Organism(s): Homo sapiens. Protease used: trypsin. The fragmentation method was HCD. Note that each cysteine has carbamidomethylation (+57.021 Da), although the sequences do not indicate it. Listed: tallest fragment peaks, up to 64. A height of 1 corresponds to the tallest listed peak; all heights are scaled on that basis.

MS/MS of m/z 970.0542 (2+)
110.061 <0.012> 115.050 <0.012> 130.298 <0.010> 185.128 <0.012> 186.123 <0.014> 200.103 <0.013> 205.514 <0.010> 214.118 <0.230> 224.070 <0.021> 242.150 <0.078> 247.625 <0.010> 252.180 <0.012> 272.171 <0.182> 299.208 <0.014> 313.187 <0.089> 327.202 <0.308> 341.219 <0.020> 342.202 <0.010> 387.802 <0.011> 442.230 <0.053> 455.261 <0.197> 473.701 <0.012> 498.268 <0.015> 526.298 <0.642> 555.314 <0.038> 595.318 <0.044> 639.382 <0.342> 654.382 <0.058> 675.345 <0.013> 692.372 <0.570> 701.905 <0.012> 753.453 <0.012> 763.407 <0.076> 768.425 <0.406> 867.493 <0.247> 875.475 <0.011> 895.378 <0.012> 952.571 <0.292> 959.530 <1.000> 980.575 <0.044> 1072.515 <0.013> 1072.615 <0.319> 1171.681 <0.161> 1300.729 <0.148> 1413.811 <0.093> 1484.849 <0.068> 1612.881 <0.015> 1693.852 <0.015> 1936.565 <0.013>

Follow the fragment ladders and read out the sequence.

The precursor at m/z 970.0542, charge 2+, has a neutral mass of 1938.094 Da.

We read the y series from the C-terminus, starting from water plus a proton (19.018):
y2 272.171: +253.153 = a gap consistent with P + R
y4 498.268: +226.097 = a gap consistent with E + P
y5 595.318: +97.050 = P
y6 692.372: +97.054 = P
y7 763.407: +71.035 = A
y9 959.530: +196.123 = a gap consistent with P + V
y10 1072.615: +113.085 = L/I
y11 1171.681: +99.066 = V
y12 1300.729: +129.048 = E
y13 1413.811: +113.082 = L/I
y14 1484.849: +71.038 = A
From the final y ion to the whole peptide (MH+): 454.25 = residues not identified by this step

The b ladder begins at 1.007 (a proton) and is read from the N-terminus:
b ion 115.050: +114.043 = tentatively N, or G + G
b ion 214.118: +99.068 = V
b ion 327.202: +113.084 = L/I
b ion 455.261: +128.059 = Q
b ion 526.298: +71.037 = A
b ion 639.382: +113.084 = L/I
b ion 768.425: +129.043 = E
b ion 867.493: +99.068 = V
b ion 980.575: +113.082 = L/I

These singly charged ions give only part of the sequence: <114.043>VLQALEVL<196.123>APP<226.097><253.153>. Read L as L or I.

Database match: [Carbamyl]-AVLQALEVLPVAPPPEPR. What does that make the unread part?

114.043 Da is [Carbamyl]-A, whose residues add up to 114.043.
196.123 Da is PV, whose residues add up to 196.121.
226.097 Da is PE, whose residues add up to 226.095.
253.153 Da is PR, whose residues add up to 253.154.
Peptide mass: 1938.094 Da (calculated).

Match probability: 0.99
Identified fragments:
115.050	b1
185.128	internal-AL
186.123	a2
200.103	internal-QA
214.118	b2
242.150	internal-LQ
272.171	y2
299.208	a3
313.187	internal-LQA
327.202	b3
341.219	internal-VLQ
342.202	internal-LEV
442.230	internal-QALE
455.261	b4
498.268	y4
526.298	b5
595.318	y5
639.382	b6
675.345	y6-NH3
692.372	y6
763.407	y7
768.425	b7
867.493	b8
959.530	y9
980.575	b9
1072.615	y10
1171.681	y11
1300.729	y12
1413.811	y13
1484.849	y14